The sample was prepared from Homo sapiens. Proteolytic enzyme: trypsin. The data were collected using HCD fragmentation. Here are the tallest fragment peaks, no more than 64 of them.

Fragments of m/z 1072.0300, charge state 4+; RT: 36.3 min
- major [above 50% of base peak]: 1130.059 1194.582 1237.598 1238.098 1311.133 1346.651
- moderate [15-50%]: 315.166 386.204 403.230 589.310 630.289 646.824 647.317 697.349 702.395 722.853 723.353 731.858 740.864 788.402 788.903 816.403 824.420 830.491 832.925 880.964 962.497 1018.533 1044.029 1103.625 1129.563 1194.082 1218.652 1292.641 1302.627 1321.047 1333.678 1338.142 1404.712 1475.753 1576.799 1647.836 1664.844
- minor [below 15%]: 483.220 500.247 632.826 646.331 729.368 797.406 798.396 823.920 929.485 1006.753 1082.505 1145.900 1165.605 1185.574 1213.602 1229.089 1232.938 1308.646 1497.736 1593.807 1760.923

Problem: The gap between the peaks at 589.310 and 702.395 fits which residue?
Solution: The difference is 113.085, which corresponds to leucine or isoleucine (L/I), residue mass 113.084.

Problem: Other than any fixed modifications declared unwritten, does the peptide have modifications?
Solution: No, none to report.

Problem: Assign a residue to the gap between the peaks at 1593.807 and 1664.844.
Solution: It works out to 71.037, which fits alanine (A) (residue mass 71.037).

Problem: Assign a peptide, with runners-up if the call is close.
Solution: TNVANFPGHSGPITSIAFSENGYYLATAADDSSVKLWDLR (near certain, 99%)

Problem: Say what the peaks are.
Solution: 1238.098 -> y22^2 isotope, 1346.651 -> y24^2, 1311.133 -> y23^2, 1130.059 -> y20^2 isotope, 1237.598 -> y22^2, 1194.582 -> y21^2 isotope, 315.166 -> b3, 1404.712 -> y12, 647.317 -> b6, 731.858 -> b15-H2O^2, 824.420 -> y15^2, 1576.799 -> y14, 788.903 -> y14^2, 962.497 -> y17^2, 1129.563 -> y20^2, 1647.836 -> y15, 832.925 -> b17^2, 1194.082 -> y21^2, 1475.753 -> y13, 1103.625 -> y9, 630.289 -> b6-NH3, 788.402 -> b16-H2O^2, 1292.641 -> b13, 1333.678 -> y11, 1218.652 -> y10, 589.310 -> y4, 386.204 -> b4, 702.395 -> y5, 880.964 -> y16^2, 1302.627 -> y23-NH3^2, 830.491 -> y6, 1338.142 -> y24-NH3^2, 1044.029 -> y18^2, 740.864 -> b15^2, 646.824 -> b13^2, 1664.844 -> b17, 403.230 -> y3, 697.349 -> b14^2, 1232.938 -> b36^3, 1082.505 -> b11, 1760.923 -> y16, 500.247 -> b5, 1593.807 -> b16, 1185.574 -> y21-NH3^2, 1229.089 -> y22-NH3^2, 483.220 -> b5-NH3, 1213.602 -> y34^3, 729.368 -> y13-H2O^2, 823.920 -> b17-H2O^2, 797.406 -> b16^2